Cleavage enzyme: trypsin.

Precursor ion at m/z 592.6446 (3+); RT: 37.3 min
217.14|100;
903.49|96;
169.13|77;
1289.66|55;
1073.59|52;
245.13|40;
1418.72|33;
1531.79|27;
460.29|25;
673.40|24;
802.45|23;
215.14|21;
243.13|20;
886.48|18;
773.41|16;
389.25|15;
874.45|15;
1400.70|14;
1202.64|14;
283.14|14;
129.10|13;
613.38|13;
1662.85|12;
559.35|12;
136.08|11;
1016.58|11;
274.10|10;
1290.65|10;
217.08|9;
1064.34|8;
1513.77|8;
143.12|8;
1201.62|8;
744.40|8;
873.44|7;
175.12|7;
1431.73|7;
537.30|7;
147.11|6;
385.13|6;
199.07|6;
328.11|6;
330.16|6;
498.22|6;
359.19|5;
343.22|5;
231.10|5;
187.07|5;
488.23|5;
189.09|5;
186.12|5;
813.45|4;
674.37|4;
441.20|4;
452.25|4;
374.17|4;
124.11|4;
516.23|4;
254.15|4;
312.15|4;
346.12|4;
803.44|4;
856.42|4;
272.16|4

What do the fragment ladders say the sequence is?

The neutral mass of the precursor (m/z 592.6446, 3+) is 1774.912 Da.

Beginning at water plus a proton (19.018), read the y ions from the C-terminus:
y1 147.11: +128.09 = K
y 389.25: +242.14 = tentatively E + L/I, or K + N, order unknown
y 460.29: +71.04 = A
y 559.35: +99.06 = V
y 673.40: +114.05 = N
y 802.45: +129.05 = E
y 903.49: +101.04 = T
y 1016.58: +113.09 = L/I
y 1073.59: +57.01 = G
y 1202.64: +129.05 = E
y 1289.66: +87.02 = S
y 1418.72: +129.06 = E
y 1531.79: +113.07 = L/I
y 1662.85: +131.06 = M
Last y ion to whole peptide (MH+): 113.07 = L/I

b series, read from the N-terminus, starting from a proton (1.007):
b2 245.13: +244.12 = tentatively F + P, or L/I + M, order unknown
b 873.44: +628.31 = an open gap

These steps get as far as LMLESEGLTENVA{242.14}K, leaving the gaps open. L is written for L/I.

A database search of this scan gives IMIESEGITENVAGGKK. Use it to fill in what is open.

- GGK: calculated 242.138, observed 242.14
Peptide mass: 1774.913 Da (calculated).

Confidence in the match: high, 99%
Matched peaks:
| m/z | ion |
|---|---|
| 217.14 | a2 |
| 903.49 | y9 |
| 1289.66 | y13 |
| 1073.59 | y11 |
| 245.13 | b2 |
| 1418.72 | y14 |
| 1531.79 | y15 |
| 460.29 | y5 |
| 673.40 | y7 |
| 802.45 | y8 |
| 215.14 | int(IT) |
| 243.13 | int(IE) |
| 389.25 | y4 |
| 1400.70 | y14-H2O |
| 1202.64 | y12 |
| 129.10 | y1-H2O |
| 1662.85 | y16 |
| 559.35 | y6 |
| 1016.58 | y10 |
| 274.10 | int(SEG) |
| 217.08 | int(ES) |
| 1513.77 | y15-H2O |
| 873.44 | b8 |
| 537.30 | y11^2+ |
| 147.11 | y1 |
| 199.07 | int(ES-H2O) |
| 328.11 | int(ESE-H2O) |
| 330.16 | int(IES) |
| 231.10 | int(TE) |
| 187.07 | int(EG) |
| 189.09 | int(ES-CO) |
| 186.12 | int(GK) |
| 452.25 | y9^2+ |
| 374.17 | int(MIE) |
| 254.15 | int(GIT-H2O) |
| 312.15 | int(IES-H2O) |
| 346.12 | int(ESE) |
| 272.16 | int(GIT) |